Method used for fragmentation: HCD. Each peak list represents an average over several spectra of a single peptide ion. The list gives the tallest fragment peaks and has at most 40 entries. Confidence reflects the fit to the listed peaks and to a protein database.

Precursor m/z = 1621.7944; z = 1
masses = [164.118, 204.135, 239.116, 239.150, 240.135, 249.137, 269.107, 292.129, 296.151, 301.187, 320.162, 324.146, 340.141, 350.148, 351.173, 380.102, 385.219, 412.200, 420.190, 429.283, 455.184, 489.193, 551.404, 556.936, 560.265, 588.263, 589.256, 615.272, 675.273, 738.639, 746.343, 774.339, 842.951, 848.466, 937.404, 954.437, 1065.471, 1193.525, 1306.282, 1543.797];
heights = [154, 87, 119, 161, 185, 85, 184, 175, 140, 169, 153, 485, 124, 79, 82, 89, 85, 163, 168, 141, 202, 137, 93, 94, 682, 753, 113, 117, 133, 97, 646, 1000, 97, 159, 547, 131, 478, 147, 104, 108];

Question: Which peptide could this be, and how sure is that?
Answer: VGYMHWYQQKPGK
Estimated confidence: high, 99%

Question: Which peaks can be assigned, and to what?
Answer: 204.135 y2, 269.107 internal-MH, 292.129 internal-YQ, 296.151 internal-HW-CO, 301.187 y3, 320.162 b3, 324.146 internal-HW, 350.148 internal-WY, 385.219 internal-QQK, 420.190 internal-YQQ, 429.283 y4, 455.184 internal-MHW, 489.193 internal-GYMH, 560.265 a5, 588.263 b5, 615.272 internal-HWYQ, 746.343 a6, 774.339 b6, 848.466 y7, 937.404 b7, 1065.471 b8, 1193.525 b9